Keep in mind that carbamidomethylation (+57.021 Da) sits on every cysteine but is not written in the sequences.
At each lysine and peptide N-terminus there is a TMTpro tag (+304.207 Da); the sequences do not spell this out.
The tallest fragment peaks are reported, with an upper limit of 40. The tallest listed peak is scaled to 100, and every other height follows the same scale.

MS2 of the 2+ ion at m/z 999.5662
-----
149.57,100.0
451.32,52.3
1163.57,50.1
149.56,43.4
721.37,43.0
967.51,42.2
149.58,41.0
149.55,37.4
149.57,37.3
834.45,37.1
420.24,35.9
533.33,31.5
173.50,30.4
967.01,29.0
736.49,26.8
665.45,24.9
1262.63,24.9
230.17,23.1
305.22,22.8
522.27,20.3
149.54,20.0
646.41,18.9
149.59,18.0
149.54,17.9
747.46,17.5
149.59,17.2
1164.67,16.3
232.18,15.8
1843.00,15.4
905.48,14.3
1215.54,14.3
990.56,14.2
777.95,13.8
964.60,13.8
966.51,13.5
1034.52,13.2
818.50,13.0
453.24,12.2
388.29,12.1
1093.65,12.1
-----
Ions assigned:
m/z 305.22: intact tag
m/z 451.32: y1
m/z 522.27: b2
m/z 665.45: y3
m/z 721.37: b4
m/z 736.49: y4
m/z 834.45: b5
m/z 905.48: b6
m/z 964.60: y6
m/z 990.56: prec-H2O++
m/z 1034.52: b7
m/z 1093.65: y7
m/z 1163.57: b8
m/z 1164.67: y8
m/z 1262.63: b9
What it could be:
1. GCAQLAEEVATLK (99%)
Chemical formula: C74[13C]14H150N18[15N]4O27S | Monoisotopic mass: 1997.1113 Da | Error: +3.3 ppm | Explained intensity: 37% | Bond coverage: 9 of 12 | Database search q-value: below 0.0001 | Protein: Pericentrin (Pcnt, P48725) | Observed mass: 1997.118 Da | Order not shown by the fragments: G1-C2, A3-Q4, T11-L12

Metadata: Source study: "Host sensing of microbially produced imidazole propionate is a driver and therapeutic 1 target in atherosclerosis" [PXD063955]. The biological source of the sample is Mus musculus. enzyme=trypsin. Run on Orbitrap Fusion, fragmented with HCD.